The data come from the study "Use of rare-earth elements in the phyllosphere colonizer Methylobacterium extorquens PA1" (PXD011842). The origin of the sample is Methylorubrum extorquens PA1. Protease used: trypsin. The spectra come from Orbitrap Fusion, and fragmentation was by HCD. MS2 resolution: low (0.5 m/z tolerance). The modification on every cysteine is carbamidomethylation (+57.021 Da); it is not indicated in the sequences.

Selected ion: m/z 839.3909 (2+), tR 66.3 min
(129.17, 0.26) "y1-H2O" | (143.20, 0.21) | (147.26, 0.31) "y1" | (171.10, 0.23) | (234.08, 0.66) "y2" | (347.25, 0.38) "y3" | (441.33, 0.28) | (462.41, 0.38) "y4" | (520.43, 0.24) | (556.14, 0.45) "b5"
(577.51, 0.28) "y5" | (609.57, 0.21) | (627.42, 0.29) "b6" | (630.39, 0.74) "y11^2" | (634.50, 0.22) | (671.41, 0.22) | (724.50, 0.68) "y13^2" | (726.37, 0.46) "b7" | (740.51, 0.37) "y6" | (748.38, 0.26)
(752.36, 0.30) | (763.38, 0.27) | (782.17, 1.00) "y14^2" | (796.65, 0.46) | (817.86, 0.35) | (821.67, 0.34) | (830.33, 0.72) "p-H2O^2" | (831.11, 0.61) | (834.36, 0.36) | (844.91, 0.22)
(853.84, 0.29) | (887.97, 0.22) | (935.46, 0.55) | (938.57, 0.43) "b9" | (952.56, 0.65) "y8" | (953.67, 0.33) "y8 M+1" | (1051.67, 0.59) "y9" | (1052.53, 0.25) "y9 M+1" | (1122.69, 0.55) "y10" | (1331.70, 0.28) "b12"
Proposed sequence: DN(deam)GMHAVIVYDDLSK
Match probability: 98%
Alternative assignments: none close
PTMs: deamidation on N2
Elemental formula: C72H112N18O26S
Mass error: -2.6 ppm
Bonds covered: 12 of 14
Protein's organism: Methylorubrum extorquens
Measured neutral mass: 1676.767 Da
Residues the ladder does not order: G3-M4, I8-V9